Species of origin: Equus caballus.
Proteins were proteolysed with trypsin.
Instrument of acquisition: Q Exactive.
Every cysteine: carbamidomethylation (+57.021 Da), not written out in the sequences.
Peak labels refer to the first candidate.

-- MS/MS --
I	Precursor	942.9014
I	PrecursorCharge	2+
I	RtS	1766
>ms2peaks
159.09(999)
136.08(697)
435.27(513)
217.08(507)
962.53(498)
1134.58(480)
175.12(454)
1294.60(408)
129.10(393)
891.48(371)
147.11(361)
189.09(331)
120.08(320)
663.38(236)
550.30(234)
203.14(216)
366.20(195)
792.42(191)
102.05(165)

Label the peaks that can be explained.
imm(E) (102.05), imm(F) (120.08), y1 (175.12), a2 (189.09), b2 (217.08), y3 (435.27), y4 (550.30), y5 (663.38), y6 (792.42), y7 (891.48), y8 (962.53), y10 (1134.58), y11 (1294.60)

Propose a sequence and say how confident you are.
SEDGSDCGDAVELDLFR [99%]

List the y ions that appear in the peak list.
y1, y3, y4, y5, y6, y7, y8, y10 and y11.

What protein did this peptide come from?
Fibrinogen alpha chain (Q7M2U4), residues 222 to 238 (not unique: other genes encoding it, 1).

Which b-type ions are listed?
b2.

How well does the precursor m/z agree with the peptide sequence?
Taking 942.8994 as the calculated m/z, the error equals +2.1 ppm.